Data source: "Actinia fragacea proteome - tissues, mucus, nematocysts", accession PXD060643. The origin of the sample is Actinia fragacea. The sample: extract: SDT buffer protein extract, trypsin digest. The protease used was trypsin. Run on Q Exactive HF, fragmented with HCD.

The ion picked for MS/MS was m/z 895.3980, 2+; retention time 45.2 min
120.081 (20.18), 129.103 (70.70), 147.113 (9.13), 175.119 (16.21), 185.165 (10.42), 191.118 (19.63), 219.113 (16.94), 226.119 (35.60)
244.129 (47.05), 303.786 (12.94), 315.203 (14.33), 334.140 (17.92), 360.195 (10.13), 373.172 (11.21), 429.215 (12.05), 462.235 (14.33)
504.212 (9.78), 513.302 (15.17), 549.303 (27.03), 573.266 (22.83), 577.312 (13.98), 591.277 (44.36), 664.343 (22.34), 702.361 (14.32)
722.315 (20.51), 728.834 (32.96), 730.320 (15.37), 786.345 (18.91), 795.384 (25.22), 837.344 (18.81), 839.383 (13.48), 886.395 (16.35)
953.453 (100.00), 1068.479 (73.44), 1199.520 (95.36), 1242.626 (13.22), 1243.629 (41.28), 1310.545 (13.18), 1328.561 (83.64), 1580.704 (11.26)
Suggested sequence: AFDKEMDGTMSSAMLR
Estimated confidence: 0.99
Modifications: none
Chemical formula: C73H120N20O26S3
Mass error: -1.7 ppm
Matched intensity: 70%
Cleavages seen: 10 of 15
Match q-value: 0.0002
Precursor neutral mass: 1788.781 Da
Order not fixed by the main ion series: A1-F2, G8-T9, S12-L15
Marked peaks:
120.08  F immonium
175.12  y1
191.12  a2
219.11  b2
244.13  int. DK
334.14  b3
373.17  int. DKE
462.24  b4
504.21  int. DKEM
573.27  b5-H2O
577.31  y5
591.28  b5
664.34  y6
722.32  b6
728.83  y13^2
786.35  y14^2
795.38  y7
837.34  b7
886.40  p-H2O^2
953.45  y9
1068.48  y10
1199.52  y11
1310.55  y12-H2O
1328.56  y12